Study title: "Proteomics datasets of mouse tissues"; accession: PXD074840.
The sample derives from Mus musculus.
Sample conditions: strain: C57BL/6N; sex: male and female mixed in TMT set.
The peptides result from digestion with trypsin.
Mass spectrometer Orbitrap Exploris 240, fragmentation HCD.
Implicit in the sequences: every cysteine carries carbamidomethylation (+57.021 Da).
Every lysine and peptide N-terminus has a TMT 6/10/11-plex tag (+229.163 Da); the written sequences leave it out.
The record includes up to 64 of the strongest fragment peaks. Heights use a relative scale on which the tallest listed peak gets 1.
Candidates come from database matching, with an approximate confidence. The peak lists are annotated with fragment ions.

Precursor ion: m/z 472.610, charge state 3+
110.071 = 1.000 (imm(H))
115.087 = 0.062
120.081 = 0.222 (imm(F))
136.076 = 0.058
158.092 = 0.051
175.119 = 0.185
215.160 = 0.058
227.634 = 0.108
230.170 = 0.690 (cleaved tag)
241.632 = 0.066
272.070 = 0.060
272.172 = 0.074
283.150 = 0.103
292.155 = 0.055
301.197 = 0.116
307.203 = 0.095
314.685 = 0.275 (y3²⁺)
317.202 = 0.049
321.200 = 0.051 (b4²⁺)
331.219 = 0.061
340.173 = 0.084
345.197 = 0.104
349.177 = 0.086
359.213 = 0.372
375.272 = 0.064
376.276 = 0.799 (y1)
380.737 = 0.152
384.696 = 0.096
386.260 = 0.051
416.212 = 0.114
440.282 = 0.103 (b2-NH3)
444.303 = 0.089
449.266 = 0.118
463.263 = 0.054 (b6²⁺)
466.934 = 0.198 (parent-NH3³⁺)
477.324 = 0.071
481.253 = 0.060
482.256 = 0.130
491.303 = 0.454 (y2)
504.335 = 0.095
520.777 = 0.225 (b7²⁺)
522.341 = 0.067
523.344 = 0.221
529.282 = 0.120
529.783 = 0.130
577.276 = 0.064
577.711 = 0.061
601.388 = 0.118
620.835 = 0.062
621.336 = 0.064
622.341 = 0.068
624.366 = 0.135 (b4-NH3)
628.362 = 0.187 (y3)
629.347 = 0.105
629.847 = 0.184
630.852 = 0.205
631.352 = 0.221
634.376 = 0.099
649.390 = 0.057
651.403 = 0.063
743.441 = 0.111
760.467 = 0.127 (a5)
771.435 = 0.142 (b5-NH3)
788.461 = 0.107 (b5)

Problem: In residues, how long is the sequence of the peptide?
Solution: 8 residues long.

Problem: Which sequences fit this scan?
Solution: RAPSFHDK 0.99

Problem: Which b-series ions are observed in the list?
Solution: b4, b5, b6 and b7.